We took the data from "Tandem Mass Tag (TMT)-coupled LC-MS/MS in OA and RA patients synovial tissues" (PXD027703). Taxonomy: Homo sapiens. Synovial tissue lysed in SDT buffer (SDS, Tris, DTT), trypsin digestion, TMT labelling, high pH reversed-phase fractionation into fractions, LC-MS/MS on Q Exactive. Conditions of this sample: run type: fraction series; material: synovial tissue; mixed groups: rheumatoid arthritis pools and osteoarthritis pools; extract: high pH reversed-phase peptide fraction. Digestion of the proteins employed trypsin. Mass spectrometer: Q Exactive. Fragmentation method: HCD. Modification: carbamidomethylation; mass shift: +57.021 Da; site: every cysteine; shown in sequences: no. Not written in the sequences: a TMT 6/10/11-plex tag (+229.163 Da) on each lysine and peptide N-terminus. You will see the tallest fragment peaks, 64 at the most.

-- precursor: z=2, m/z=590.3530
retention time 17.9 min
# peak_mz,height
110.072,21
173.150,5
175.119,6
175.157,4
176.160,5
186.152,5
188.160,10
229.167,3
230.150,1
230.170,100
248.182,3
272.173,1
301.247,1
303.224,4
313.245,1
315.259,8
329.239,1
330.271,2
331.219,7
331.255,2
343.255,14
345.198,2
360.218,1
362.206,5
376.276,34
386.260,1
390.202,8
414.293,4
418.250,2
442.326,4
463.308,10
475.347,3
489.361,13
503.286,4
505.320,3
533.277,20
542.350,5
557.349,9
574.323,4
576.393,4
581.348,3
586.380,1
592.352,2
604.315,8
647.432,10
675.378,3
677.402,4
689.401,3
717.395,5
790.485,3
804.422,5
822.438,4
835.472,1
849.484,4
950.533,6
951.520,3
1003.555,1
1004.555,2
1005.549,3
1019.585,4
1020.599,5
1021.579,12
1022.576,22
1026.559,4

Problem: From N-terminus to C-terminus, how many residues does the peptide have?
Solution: Residues: 7.

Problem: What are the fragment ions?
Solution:
376.276 → y(1)
463.308 → y(2)
576.393 → y(3)
647.432 → y(4)
849.484 → y(6)
331.219 → b(1)
418.250 → b(2)
533.277 → b(3)
604.315 → b(4)
717.395 → b(5)
804.422 → b(6)
303.224 → a(1)
689.401 → a(5)
581.348 → parent-H2O++
230.170 → cleaved tag

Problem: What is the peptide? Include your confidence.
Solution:
1. TSDALSK (99%)

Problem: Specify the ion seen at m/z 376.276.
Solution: For m/z 376.276, the assignment is y(1): the last residue (K), charge 1+.

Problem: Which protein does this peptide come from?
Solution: B-cell receptor-associated protein 29 (BCAP29, Q9UHQ4), residues 194 to 200.

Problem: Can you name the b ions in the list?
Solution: b1, b2, b3, b4, b5 and b6.